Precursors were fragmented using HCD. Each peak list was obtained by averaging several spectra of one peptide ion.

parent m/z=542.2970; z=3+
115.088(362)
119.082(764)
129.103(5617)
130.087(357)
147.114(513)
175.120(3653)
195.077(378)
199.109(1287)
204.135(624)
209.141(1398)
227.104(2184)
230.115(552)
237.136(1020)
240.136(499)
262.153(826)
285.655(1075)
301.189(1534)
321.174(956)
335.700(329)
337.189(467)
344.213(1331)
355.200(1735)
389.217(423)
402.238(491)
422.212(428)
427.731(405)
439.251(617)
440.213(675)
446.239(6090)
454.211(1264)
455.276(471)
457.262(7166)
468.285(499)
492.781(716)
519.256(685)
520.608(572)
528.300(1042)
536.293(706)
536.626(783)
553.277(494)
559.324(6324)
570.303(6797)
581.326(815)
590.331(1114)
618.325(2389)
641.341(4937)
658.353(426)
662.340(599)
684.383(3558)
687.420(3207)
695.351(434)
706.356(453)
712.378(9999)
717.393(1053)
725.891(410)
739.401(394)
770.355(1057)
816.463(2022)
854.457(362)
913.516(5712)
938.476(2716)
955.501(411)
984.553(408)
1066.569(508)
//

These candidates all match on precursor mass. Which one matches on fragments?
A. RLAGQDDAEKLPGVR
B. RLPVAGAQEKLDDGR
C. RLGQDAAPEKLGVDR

Best fit: C
Count of matched b and y ions: 6 for A, 2 for B and 22 for C.

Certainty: almost certain
Annotated peaks: 175.120: y1, 389.217: y3, 446.239: y4, 559.324: y5, 687.420: y6, 344.213: y6²⁺, 816.463: y7, 913.516: y8, 457.262: y8²⁺, 984.553: y9, 492.781: y9²⁺, 528.300: y10²⁺, 455.276: b4, 570.303: b5, 285.655: b5²⁺, 641.341: b6, 321.174: b6²⁺, 712.378: b7, 938.476: b9, 1066.569: b10, 590.331: b11²⁺, 725.891: b14²⁺, 335.700: y6-NH3²⁺, 553.277: b5-NH3, 695.351: b7-NH3, 581.326: b11-H2O²⁺, 684.383: a7, 536.293: precursor-H2O³⁺, 536.626: precursor-NH3³⁺, 199.109: int. PE-CO, 227.104: int. PE, 240.136: int. AAP, 337.189: int. PEK-H2O, 355.200: int. PEK, 468.285: int. PEKL